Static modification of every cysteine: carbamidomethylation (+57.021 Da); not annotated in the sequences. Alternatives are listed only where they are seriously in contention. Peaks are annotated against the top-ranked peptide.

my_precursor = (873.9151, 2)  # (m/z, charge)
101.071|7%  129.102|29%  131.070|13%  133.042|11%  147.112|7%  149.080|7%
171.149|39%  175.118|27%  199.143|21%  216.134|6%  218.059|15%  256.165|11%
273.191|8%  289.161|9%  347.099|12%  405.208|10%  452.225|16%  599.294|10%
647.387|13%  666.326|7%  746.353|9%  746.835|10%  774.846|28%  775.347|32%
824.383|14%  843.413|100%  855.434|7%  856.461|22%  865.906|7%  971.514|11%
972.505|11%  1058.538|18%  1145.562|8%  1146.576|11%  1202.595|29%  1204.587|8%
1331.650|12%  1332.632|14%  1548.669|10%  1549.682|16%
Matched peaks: 175.118 is y1 +R | 289.161 is y2 +N | 452.225 is y3 +Y | 599.294 is y4 +F | 746.353 is y5 +F | 843.413 is y6 +P | 971.514 is y7 +K | 1058.538 is y8 +S | 1145.562 is y9 +S | 1202.595 is y10 +G | 1331.650 is y11 +E | 666.326 is y11++ | 1548.669 is y13 +GC | 774.846 is y13++ | 824.383 is y14++ +V | 199.143 is b2 +VV | 256.165 is b3 +G | 171.149 is a2 | 216.134 is int(SK) | 218.059 is int(GC) | 347.099 is int(GCE) | 133.042 is C(cam) immonium | 775.347 is y13++ isotope | 1549.682 is y13 isotope
Proposed sequence: VVGCEGSSKPFFYNR
Assignment confidence: firm, 99%
Lower-ranked matches: none
Monoisotopic mass: 1745.8195 Da
Precursor error: -2.2 ppm
Explained intensity: 72%
From protein: Intermembrane lipid transfer protein VPS13C (VPS13C, Q709C8)
Location: 2922-2936
Residues whose order the peaks leave open: none

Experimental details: Taxon: Homo sapiens. Sample conditions: run type: fraction series; strain: MHCC97H; material: cells; health: hepatocellular carcinoma; method: Q Exactive, data-dependent LC-MS/MS. The peptide ions were fragmented by HCD.